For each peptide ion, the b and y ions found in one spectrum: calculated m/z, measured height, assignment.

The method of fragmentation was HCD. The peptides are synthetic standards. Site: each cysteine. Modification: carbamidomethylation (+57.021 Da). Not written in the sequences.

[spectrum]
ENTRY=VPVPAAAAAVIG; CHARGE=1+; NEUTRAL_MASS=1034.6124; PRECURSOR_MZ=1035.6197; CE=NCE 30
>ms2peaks
189.123/2 [y2]
197.128/18 [b2]
296.197/11 [b3]
393.250/5 [b4]
464.287/9 [b5]
535.324/24 [b6]
606.361/30 [b7]
677.398/40 [b8]
740.430/13 [y9]
748.435/100 [b9]
847.504/51 [b10]
960.588/15 [b11]

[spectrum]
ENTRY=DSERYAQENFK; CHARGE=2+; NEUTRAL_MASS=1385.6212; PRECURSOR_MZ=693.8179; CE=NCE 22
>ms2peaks
147.113/16 [y1]
294.181/15 [y2]
408.224/18 [y3]
488.210/5 [b4]
490.209/4 [b8^2]
528.267/12 [y8^2]
537.267/8 [y4]
547.231/11 [b9^2]
592.788/3 [y9^2]
620.765/14 [b10^2]
636.304/100 [y10^2]
651.273/4 [b5]
665.325/3 [y5]
722.310/9 [b6]
736.362/4 [y6]
850.369/13 [b7]
899.426/3 [y7]
979.412/21 [b8]
1093.454/24 [b9]
1240.523/16 [b10]

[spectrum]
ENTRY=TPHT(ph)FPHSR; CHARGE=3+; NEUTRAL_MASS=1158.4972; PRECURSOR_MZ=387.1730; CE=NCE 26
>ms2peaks
175.119/34 [y1]
199.108/51 [b2]
200.109/19 [y3^2]
248.635/80 [y4^2]
262.151/96 [y2]
336.167/12 [b3]
399.210/91 [y3]
481.206/73 [y7^2]
496.263/100 [y4]
529.732/13 [y8^2]
643.331/37 [y5]

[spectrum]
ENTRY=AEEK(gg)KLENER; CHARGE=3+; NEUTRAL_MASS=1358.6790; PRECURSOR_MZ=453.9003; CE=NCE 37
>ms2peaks
175.119/35 [y1]
201.087/26 [b2]
304.162/12 [y2]
394.717/6 [y6^2]
418.204/48 [y3]
515.786/16 [y7^2]
547.247/75 [y4]
580.307/6 [y8^2]
644.828/5 [y9^2]
660.331/100 [y5]
700.362/3 [b5]
788.426/15 [y6]
1030.564/5 [y7]

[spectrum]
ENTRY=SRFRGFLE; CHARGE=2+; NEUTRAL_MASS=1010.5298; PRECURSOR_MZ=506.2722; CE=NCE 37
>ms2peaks
148.060/100 [y1]
244.140/22 [b2]
261.145/53 [y2]
274.159/42 [b4^2]
302.669/22 [b5^2]
376.204/42 [b6^2]
391.209/6 [b3]
432.746/31 [b7^2]
462.756/11 [y7^2]
547.310/3 [b4]
604.331/6 [b5]
621.336/28 [y5]
751.400/11 [b6]
768.404/83 [y6]

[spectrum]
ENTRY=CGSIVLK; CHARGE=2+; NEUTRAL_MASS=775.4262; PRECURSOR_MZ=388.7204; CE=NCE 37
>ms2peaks
147.113/100 [y1]
218.059/20 [b2]
260.197/61 [y2]
305.091/48 [b3]
359.265/25 [y3]
418.175/6 [b4]
472.349/4 [y4]
559.381/3 [y5]
616.403/8 [y6]